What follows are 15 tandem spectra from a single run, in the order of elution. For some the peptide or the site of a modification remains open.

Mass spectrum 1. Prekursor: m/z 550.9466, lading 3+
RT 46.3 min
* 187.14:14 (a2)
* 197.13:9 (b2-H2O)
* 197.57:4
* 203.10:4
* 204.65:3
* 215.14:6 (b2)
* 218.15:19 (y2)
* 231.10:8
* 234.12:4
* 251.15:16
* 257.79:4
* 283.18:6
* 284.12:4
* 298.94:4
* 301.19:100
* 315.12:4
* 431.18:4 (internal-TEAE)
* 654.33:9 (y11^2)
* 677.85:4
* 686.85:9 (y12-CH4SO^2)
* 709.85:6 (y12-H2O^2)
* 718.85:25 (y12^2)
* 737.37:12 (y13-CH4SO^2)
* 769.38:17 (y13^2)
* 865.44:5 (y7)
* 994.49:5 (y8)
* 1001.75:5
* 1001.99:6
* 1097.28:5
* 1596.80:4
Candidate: LTEAEIEKM(+15.99)KEDAK
Match probability: 90%
Precursor mass error: -0.1 ppm
Explained intensity: 43%
Source protein: Chaperone protein DnaK (dnaK, Q8KEP3)

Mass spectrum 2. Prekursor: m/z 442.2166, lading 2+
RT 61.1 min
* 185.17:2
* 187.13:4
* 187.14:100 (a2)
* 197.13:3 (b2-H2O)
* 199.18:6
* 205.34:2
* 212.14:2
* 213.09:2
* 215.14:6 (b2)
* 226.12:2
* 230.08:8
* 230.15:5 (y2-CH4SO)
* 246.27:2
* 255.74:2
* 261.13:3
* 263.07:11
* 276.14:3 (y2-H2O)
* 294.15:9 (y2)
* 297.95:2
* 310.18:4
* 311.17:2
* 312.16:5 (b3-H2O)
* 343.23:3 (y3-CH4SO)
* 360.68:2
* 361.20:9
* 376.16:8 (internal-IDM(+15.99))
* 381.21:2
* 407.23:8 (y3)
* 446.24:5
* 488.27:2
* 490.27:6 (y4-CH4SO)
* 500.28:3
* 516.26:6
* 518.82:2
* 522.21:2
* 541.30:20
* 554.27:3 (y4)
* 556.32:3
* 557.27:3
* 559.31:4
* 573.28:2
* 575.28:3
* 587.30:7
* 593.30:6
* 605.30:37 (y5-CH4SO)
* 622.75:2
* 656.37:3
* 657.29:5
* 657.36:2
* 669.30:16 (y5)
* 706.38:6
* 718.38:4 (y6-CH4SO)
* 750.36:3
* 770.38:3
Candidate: TIDM(+15.99)LM(+15.99)K
Match probability: 99%
Precursor mass error: -0.5 ppm
Explained intensity: 57%
Source protein: Small ribosomal subunit protein uS10 (rpsJ, Q8KAH1)

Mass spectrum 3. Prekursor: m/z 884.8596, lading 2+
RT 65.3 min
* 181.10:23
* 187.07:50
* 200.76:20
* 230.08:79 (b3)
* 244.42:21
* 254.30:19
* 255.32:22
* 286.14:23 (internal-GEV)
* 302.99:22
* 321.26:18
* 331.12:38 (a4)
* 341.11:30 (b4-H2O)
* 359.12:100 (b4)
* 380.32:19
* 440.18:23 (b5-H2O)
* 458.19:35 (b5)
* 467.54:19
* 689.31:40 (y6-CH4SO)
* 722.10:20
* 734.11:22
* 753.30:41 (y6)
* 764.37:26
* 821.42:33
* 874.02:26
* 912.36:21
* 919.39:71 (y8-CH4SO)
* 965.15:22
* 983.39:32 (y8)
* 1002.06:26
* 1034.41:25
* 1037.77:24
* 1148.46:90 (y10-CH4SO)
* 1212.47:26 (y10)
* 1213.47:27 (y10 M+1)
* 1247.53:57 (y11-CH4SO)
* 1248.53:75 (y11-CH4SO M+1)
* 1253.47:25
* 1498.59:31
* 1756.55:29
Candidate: DGGEVVNDTEGMENM(+15.99)R
Match probability: 50%
Alternatives: DGGEVVNDTEGM(+15.99)ENMR [40%]
Source protein: NADPH-dependent FMN reductase-like domain-containing protein (CT1300, Q8KCW0)

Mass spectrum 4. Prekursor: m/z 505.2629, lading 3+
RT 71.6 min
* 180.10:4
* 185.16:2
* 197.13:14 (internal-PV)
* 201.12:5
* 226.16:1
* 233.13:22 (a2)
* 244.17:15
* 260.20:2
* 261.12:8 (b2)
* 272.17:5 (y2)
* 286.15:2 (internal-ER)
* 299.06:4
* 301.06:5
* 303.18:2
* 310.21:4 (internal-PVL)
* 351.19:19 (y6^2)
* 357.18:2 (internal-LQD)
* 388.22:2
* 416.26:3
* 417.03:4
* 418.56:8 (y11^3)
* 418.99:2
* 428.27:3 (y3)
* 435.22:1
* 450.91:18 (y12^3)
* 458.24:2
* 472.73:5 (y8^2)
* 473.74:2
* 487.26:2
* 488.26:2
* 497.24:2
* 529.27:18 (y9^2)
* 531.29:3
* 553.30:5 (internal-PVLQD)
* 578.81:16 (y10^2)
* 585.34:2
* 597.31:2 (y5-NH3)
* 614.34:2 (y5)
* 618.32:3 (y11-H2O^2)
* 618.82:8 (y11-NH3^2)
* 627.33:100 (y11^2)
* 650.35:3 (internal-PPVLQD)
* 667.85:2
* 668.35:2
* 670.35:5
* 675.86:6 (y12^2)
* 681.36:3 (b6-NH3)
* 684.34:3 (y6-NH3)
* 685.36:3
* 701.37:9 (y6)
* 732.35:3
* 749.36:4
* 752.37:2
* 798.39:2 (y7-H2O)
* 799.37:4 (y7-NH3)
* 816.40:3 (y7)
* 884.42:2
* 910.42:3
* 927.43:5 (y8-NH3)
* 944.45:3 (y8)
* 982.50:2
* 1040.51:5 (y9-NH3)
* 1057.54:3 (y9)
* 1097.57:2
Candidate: YPPVLQDSGERPR
Match probability: 99%
Precursor mass error: -1.1 ppm
Explained intensity: 77%
Source protein: CDP-diacylglycerol--serine O-phosphatidyltransferase (pssA, Q8KCS3)

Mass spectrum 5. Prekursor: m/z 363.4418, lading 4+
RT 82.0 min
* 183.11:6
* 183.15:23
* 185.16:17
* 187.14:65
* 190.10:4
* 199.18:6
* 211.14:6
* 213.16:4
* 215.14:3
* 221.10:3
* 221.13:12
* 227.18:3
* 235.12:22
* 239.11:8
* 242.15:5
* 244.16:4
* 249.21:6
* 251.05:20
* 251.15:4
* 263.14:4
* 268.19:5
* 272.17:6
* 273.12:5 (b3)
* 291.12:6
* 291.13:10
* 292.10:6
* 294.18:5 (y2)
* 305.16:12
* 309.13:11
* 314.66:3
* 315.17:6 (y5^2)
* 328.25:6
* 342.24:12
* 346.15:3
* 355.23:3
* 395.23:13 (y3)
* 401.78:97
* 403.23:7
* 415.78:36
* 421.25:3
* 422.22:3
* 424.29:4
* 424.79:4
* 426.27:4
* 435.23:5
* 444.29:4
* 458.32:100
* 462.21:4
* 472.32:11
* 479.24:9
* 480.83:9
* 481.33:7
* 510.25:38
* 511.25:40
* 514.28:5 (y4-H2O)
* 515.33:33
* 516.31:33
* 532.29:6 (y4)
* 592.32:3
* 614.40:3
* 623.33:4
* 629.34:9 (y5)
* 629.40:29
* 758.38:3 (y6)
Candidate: TGNHLGIEPHTFK
Match probability: 90%
Precursor mass error: +1.1 ppm
Explained intensity: 6%
Source protein: DsrK protein (dsrK, Q8KAC0)

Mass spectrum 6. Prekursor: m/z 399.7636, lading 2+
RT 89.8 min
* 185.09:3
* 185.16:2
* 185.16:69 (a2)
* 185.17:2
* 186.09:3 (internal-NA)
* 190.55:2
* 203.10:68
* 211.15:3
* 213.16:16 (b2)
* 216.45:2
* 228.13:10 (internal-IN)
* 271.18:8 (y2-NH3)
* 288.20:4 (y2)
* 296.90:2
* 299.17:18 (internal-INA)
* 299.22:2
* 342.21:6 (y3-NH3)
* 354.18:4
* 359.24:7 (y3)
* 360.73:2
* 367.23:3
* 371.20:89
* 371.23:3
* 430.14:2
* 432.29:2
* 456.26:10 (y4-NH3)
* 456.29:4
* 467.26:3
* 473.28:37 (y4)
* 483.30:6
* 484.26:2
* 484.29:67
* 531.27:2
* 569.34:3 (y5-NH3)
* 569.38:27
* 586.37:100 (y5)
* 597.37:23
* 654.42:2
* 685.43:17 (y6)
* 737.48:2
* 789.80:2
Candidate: LVINAIR
Match probability: 99%
Precursor mass error: +0.4 ppm
Explained intensity: 48%
Source protein: Alcohol dehydrogenase, zinc-containing (CT1275, Q8KCY2)

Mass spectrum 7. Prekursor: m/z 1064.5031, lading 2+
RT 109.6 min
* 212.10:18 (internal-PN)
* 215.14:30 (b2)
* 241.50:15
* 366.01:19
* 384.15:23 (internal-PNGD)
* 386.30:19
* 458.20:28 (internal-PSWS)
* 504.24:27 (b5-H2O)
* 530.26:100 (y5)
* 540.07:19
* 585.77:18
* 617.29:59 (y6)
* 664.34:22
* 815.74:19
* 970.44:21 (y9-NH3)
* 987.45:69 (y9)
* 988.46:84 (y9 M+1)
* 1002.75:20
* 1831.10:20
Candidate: LTYSGIYNTQPSWSPNGDK
Match probability: 60%

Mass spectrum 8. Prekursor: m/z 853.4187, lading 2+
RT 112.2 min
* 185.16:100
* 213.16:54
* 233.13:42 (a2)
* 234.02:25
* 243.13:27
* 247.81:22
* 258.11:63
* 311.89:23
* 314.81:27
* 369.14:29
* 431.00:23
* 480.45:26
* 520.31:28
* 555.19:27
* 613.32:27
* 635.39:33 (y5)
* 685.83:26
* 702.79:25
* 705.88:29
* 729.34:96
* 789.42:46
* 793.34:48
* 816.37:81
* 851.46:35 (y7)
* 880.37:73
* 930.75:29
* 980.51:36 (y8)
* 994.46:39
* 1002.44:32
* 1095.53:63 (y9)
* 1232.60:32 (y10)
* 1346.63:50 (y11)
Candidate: M(+15.99)LVNHDESESLLFR
Match probability: 90%
Precursor mass error: +5.1 ppm
Explained intensity: 22%
Source protein: GMP synthase [glutamine-hydrolyzing] (guaA, Q8KFZ5)

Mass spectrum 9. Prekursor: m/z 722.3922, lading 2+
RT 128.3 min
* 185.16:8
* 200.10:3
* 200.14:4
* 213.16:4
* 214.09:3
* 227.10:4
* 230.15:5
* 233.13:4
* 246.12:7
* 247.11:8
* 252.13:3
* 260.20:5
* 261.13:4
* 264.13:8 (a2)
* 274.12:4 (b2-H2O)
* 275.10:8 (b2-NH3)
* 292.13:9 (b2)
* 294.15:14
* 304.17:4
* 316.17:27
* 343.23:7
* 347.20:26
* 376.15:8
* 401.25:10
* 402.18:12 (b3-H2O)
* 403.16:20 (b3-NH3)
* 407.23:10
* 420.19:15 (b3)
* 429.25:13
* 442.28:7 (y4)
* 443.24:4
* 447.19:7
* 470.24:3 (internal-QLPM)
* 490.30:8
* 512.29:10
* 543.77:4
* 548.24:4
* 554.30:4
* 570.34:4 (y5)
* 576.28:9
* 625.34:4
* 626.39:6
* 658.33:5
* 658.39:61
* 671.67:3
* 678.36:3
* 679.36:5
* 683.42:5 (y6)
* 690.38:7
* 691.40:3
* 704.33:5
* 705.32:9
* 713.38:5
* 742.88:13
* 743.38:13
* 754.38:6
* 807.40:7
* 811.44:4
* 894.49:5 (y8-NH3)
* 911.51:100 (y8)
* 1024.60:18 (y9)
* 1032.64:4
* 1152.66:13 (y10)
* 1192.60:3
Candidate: QYQLPMLQPVAR
Match probability: 99%
Precursor mass error: -0.4 ppm
Explained intensity: 37%
Source protein: Isoleucine--tRNA ligase (ileS, Q8KFL5)

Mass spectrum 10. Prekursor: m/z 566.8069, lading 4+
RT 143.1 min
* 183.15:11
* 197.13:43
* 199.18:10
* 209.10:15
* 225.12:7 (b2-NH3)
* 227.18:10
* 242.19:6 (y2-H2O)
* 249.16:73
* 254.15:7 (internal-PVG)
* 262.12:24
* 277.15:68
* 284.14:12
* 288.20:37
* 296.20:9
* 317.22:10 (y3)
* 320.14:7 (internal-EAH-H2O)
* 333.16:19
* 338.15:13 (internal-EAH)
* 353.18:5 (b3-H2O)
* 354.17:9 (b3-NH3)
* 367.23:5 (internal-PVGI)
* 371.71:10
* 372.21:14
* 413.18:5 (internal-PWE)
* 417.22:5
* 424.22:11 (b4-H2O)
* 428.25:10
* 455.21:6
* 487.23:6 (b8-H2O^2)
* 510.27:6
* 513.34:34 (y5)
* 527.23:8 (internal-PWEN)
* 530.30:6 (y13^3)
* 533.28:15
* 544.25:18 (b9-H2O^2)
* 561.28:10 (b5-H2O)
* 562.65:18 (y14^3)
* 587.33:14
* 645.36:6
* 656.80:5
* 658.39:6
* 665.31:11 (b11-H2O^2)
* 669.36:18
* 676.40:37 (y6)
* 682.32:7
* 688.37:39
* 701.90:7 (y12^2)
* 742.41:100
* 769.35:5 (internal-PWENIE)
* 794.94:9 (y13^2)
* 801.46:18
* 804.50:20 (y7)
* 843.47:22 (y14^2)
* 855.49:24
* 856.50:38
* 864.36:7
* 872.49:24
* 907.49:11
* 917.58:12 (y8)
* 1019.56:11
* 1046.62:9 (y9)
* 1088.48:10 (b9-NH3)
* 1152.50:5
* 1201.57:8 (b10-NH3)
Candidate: QLEAHPWENIEIKYPVGIK
Match probability: 99%
Precursor mass error: -0.7 ppm
Explained intensity: 31%
Source protein: 30S ribosomal protein S1 (rpsA, Q8KFN4)

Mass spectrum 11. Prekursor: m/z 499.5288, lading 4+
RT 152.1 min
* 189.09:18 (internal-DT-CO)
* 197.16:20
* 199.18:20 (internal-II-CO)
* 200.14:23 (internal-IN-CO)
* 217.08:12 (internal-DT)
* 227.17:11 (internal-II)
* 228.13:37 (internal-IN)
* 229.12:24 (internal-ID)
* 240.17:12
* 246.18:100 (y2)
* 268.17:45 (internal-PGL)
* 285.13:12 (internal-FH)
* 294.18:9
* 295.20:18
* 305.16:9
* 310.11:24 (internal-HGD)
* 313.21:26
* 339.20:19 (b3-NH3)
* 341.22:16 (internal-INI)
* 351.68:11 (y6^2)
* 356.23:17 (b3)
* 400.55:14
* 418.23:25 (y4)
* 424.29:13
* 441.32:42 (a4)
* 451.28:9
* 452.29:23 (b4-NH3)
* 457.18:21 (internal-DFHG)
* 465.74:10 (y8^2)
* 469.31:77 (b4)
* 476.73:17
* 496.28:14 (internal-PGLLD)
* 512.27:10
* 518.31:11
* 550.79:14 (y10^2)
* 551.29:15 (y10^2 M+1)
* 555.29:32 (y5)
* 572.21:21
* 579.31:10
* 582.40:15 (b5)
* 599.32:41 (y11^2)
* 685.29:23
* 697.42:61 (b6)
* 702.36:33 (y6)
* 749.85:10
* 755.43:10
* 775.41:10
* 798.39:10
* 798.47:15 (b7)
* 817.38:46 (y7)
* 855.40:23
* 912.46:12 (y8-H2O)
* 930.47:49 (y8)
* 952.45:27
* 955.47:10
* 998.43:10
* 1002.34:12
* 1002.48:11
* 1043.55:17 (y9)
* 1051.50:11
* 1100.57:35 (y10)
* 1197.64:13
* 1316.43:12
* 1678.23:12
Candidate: KINIIDTPGLLDFHGDVK
Match probability: 99%
Precursor mass error: +1.2 ppm
Explained intensity: 71%
Source protein: Elongation factor G (fusA-2, Q8KG26)

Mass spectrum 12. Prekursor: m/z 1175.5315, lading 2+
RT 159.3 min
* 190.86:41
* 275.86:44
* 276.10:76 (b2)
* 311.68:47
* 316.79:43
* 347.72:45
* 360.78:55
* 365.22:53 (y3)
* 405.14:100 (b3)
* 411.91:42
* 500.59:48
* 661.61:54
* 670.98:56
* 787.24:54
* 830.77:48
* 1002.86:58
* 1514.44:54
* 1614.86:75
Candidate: M(+15.99)QEVYDANFENDSLEALFAK
Match probability: 60%

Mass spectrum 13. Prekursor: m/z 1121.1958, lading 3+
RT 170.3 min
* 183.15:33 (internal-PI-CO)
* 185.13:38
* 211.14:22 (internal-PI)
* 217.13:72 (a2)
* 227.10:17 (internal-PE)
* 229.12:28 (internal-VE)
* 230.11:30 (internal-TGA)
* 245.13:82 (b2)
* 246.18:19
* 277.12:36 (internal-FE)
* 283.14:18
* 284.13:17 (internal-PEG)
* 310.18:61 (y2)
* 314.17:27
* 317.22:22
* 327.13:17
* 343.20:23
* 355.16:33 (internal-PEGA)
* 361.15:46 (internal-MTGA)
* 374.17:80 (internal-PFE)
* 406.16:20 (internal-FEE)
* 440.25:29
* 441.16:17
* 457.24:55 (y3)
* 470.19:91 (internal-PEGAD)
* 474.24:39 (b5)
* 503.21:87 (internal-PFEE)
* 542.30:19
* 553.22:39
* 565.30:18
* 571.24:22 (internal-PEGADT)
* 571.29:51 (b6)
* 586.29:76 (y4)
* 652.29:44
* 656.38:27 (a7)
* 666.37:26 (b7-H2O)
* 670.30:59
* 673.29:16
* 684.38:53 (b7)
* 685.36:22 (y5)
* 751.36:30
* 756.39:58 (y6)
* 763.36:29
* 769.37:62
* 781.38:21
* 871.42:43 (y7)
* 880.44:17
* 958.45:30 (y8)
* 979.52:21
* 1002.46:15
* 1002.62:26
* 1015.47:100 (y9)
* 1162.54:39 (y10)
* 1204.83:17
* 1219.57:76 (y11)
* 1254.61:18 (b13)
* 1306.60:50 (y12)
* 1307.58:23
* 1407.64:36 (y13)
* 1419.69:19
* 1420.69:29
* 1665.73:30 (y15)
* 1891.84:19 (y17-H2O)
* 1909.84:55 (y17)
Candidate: IMTGAPIPEGADTVVPFEETSGFGSDAVEFYK
Match probability: 99%
Precursor mass error: -2.7 ppm
Explained intensity: 70%
Source protein: Molybdopterin molybdenumtransferase (moeA, Q8KCT1)

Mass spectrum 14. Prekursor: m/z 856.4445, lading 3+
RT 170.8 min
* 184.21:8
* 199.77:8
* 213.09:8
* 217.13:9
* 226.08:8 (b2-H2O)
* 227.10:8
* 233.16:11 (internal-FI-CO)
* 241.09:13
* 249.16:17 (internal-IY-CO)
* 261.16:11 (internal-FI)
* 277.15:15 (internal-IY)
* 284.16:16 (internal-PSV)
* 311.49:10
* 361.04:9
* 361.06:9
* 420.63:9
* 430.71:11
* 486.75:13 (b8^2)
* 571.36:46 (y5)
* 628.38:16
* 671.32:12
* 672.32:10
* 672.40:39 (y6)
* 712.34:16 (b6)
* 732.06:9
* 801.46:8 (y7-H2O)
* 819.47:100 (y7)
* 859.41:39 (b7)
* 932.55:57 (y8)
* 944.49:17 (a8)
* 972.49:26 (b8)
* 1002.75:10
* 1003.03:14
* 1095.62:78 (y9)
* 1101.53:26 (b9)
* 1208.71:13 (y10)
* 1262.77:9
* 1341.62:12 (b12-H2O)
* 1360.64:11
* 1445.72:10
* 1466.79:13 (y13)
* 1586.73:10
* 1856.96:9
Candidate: QDRPSQFIENGSIYLFTPSVLR
Match probability: 90%
Precursor mass error: -2.5 ppm
Explained intensity: 72%
Source protein: Acylneuraminate cytidylyltransferase (neuA, Q8KDA1)

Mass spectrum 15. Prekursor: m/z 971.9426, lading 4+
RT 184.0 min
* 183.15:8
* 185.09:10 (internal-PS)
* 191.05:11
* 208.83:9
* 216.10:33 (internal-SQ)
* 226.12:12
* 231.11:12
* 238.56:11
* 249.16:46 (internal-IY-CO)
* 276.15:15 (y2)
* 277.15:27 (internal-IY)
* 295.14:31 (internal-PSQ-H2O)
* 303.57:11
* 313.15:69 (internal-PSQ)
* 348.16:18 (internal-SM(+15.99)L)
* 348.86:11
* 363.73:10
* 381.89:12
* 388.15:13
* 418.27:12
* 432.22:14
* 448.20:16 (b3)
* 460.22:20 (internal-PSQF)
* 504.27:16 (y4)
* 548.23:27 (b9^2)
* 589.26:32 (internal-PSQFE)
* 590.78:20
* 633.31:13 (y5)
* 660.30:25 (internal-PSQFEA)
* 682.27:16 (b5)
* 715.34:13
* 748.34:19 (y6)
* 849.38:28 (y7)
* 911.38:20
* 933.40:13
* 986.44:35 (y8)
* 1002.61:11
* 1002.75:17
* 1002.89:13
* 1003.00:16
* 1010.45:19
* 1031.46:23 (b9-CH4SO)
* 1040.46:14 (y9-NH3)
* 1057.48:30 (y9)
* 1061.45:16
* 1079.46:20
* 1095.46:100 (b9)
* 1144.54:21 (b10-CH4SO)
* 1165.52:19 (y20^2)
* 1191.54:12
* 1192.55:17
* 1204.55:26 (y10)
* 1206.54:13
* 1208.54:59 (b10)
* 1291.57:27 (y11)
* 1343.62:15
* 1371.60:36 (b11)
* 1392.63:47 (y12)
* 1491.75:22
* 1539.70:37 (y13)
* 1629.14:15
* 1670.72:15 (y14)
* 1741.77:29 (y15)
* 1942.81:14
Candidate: YFHSM(+15.99)LDQGIYLAPSQFEAMFTSFAHTDEDLEK
Match probability: 99%
Precursor mass error: +0.7 ppm
Explained intensity: 69%
Source protein: Glutamate-1-semialdehyde 2,1-aminomutase (hemL, Q8KAQ7)

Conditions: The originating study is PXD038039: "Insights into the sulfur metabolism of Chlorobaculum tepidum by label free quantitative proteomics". Source organism: Chlorobaculum tepidum TLS. Conditions of this sample: material: whole cell lysate; time: 40 hours post incubation. The digest was prepared with trypsin. The method of fragmentation was HCD.